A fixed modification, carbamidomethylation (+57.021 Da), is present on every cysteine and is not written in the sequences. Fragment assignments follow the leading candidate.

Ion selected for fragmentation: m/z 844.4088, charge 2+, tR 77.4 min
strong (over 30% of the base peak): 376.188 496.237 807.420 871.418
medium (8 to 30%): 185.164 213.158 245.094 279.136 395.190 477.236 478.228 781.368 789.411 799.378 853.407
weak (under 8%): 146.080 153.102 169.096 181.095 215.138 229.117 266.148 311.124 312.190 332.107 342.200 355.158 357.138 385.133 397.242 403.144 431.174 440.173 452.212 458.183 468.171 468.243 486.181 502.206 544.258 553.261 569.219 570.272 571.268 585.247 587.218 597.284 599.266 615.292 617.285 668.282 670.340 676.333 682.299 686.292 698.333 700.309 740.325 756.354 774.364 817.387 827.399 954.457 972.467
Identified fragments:
871.418,y8
376.188,y3
807.420,y8-64
496.237,PPAET internal
853.407,y8-18
245.094,PM[Oxidation] internal
799.378,b8-18
477.236,y4
395.190,PPAE internal
213.158,b2
185.164,a2
279.136,y2
312.190,y3-64
698.333,b7-18
774.364,y7
597.284,b6-18
544.258,b5
615.292,b6
215.138,y2-64
403.144,ESDA internal
229.117,VE internal
342.200,b3
431.174,VESD internal
972.467,y9
266.148,PPA internal
817.387,b8
332.107,ESD internal
954.457,y9-18
169.096,PA internal
756.354,y7-18
Putative peptide: IVESDATTPPAETPM[Oxidation]L (99%)
Cleavages seen: 10 of 15
From protein: Uncharacterized protein (VC_0165, Q9KVI1)
Species: Vibrio cholerae
Observed mass: 1686.803 Da

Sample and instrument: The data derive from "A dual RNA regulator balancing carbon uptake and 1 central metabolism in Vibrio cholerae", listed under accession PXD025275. The analysed material came from Vibrio cholerae O1 biovar El Tor str. N16961. The sample: material: cell lysate immunoprecipitate; genotype: wild type with SPA-tagged vcdP over-expression plasmid; treatment: anti-FLAG pull-down; medium: LB; time: mid-log phase. Proteolysis: trypsin. Spectra from Q Exactive Plus, fragmentation method HCD.